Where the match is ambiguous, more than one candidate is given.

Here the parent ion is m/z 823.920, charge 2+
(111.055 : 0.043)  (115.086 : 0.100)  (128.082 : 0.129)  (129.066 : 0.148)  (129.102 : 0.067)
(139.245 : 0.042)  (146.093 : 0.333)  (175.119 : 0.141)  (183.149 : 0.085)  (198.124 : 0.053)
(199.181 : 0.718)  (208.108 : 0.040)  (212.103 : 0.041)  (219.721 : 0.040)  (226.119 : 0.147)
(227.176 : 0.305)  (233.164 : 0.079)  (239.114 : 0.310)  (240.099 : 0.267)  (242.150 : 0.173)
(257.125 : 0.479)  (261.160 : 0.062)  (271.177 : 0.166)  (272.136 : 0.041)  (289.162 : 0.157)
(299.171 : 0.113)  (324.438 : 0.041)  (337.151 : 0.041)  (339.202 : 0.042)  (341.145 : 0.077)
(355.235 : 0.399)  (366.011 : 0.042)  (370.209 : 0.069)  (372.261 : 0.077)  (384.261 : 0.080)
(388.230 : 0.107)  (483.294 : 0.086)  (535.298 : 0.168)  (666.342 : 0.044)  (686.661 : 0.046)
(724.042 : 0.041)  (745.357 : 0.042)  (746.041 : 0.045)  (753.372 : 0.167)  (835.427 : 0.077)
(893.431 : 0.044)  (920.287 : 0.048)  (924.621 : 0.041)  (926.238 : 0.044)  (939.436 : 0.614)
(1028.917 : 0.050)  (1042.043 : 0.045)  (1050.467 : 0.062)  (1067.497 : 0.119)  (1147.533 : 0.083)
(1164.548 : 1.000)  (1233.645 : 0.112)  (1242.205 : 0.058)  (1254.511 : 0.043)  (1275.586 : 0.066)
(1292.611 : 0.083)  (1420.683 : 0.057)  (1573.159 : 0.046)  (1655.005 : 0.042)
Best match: LIQQPQN[Deamidated]ASMFVNR, 0.98
Formula: C71H115N21O22S
Monoisotopic mass: 1645.8246 Da
Intensity explained: 61%
Bond coverage: 11 of 13
Residues whose order the peaks leave open: N7-A8
Labelled peaks:
| m/z | ion |
|---|---|
| 175.119 | y1 |
| 198.124 | internal QP-CO |
| 199.181 | a2 |
| 226.119 | internal QP |
| 227.176 | b2 |
| 242.150 | internal IQ |
| 257.125 | internal QQ |
| 272.136 | y2-NH3 |
| 289.162 | y2 |
| 341.145 | internal PQN[Deamidated] |
| 355.235 | b3 |
| 370.209 | internal IQQ |
| 388.230 | y3 |
| 483.294 | b4 |
| 535.298 | y4 |
| 666.342 | y5 |
| 753.372 | y6 |
| 939.436 | y8 |
| 1050.467 | y9-NH3 |
| 1067.497 | y9 |
| 1164.548 | y10 |
| 1275.586 | y11-NH3 |
| 1292.611 | y11 |

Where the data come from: The material is from Homo sapiens. Sample details: clinical group: histologically normal; time: adult; material: liver; extract: basic reversed-phase peptide fractionation; method: basic reversed-phase fractionation, LTQ Orbitrap Elite; fraction: 18. Peptides were produced with trypsin as the protease. Fragmented using HCD.